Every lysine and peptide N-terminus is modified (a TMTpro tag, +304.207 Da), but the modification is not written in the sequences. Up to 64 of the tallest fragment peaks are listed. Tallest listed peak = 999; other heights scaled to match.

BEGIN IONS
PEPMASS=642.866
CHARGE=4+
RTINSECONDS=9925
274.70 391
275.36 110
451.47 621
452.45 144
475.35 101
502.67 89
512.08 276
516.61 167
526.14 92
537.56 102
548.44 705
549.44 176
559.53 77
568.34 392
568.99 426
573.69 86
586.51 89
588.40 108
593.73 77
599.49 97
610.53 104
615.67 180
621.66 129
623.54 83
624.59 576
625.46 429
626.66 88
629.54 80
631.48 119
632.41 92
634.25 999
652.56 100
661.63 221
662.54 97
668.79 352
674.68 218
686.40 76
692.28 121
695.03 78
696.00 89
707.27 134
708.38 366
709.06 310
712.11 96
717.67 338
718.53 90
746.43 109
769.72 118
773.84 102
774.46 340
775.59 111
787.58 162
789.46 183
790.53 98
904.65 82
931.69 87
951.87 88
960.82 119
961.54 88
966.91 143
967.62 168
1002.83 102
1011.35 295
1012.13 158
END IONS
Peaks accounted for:
- 274.70: y2^2
- 451.47: y1
- 452.45: y1 iso1
- 512.08: y6^2
- 548.44: y2
- 549.44: y2 iso1
- 559.53: y7-18^2
- 568.34: y7^2
- 624.59: b8^2
- 631.48: y3-18
- 661.63: y8^2
- 708.38: b9-18^2
- 712.11: y9^2
- 717.67: b9^2
- 769.72: y10^2
- 789.46: b4
- 790.53: b4 iso1
- 960.82: b13^2
Matches:
1) LLEELEDTWLPYLTPK, 0.99
Theoretical neutral mass: 2567.4384 Da
Matched intensity: 40%
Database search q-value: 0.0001
Protein match: Alpha-ketoglutarate-dependent dioxygenase FTO (FTO, Q9C0B1)
Residues: 19-34
Taxon: Homo sapiens
Observed mass: 2567.435 Da
Residues the ladder does not order: L1-E4, L5-E6, P11-L13

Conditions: The sample analysed here came from Homo sapiens. Conditions of this sample: strain: HEK293T; material: cultured cells; extract: AHA-labelled newly synthesized proteins, streptavidin enrichment. Protease: trypsin. Instrument: Orbitrap Fusion Lumos (fragmentation by CID). MS2 resolution: low (0.5 m/z tolerance).